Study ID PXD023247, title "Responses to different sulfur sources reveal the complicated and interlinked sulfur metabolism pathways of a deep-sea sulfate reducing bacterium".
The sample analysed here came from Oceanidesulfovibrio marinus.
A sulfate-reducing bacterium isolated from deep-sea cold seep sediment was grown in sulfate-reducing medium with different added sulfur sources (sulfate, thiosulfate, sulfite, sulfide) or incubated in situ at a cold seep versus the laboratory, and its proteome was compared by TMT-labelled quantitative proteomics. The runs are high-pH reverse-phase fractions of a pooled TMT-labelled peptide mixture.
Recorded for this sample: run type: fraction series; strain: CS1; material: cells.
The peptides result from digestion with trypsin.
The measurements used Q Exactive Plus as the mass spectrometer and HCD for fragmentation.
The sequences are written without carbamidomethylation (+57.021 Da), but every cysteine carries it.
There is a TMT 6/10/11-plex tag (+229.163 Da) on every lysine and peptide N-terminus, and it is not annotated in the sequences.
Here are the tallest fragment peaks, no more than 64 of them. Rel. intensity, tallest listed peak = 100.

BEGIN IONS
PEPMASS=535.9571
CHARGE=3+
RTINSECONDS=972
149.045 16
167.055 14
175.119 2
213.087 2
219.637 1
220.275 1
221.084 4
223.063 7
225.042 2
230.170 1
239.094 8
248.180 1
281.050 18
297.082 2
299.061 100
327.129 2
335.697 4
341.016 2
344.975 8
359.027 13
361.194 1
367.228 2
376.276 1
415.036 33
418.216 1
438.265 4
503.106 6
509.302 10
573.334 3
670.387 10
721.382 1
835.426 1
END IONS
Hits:
  HAAPDNTPGELVR (90%)
PTMs: only the fixed ones
Precursor error: +1.3 ppm
Share of listed intensity explained: 15%
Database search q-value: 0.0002
Organism: Oceanidesulfovibrio marinus
Precursor neutral mass: 1604.849 Da
Stretches of unproven order: P4-D5, G9-V12
Interpreted peaks: 175.119 y1+ | 573.334 y5+ | 670.387 y6+ | 335.697 y6++ | 367.228 b1+ | 438.265 b2+ | 219.637 b2++ | 509.302 b3+ | 721.382 b5+ | 361.194 b5++ | 835.426 b6+ | 418.216 b6++ | 230.170 tag ion